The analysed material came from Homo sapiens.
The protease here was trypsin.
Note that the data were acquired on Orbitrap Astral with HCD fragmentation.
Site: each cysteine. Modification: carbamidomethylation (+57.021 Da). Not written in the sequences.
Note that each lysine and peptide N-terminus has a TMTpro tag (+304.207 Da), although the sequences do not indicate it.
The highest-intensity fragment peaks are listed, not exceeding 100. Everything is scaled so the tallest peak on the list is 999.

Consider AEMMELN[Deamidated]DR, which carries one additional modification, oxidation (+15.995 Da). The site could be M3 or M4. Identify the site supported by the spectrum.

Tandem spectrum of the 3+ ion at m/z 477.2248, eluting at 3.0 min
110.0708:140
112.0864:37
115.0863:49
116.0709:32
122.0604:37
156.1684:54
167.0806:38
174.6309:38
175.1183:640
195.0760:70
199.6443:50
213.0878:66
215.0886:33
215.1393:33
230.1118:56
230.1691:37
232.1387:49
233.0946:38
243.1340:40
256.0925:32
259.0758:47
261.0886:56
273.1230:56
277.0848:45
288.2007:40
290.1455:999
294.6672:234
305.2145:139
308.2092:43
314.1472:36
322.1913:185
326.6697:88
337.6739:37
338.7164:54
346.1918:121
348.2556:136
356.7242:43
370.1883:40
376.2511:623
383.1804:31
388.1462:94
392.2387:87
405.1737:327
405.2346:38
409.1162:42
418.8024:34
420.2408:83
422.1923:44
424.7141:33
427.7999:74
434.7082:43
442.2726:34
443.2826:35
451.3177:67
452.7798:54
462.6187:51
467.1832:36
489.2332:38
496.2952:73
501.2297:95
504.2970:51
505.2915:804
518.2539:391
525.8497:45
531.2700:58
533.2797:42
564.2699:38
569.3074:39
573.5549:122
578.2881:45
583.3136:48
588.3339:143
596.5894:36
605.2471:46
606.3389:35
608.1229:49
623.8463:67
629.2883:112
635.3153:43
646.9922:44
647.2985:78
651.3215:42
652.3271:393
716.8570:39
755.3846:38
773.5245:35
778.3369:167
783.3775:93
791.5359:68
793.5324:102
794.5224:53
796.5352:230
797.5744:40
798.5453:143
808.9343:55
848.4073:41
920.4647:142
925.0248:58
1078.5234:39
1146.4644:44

Modified at M3: AEM[Oxidation]MELN[Deamidated]DR. Take b3 at 652.3271 and y6 at 778.3369: this evidence fits M3 and not M4.

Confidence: 99%
Interpreted peaks: 112.0864 imm R-17, 175.1183 y1, 215.1393 internal EL-28, 233.0946 internal ME-28, 243.1340 internal EL, 259.0758 internal EM[Oxidation]-18, 261.0886 internal ME, 277.0848 internal EM[Oxidation], 290.1455 y2, 305.2145 whole tag, 348.2556 a1, 376.2511 b1, 388.1462 y3-17, 405.1737 y3, 501.2297 y4-17, 505.2915 b2, 518.2539 y4, 588.3339 b3-64, 629.2883 y5-18, 647.2985 y5, 652.3271 b3, 778.3369 y6, 848.4073 b5-64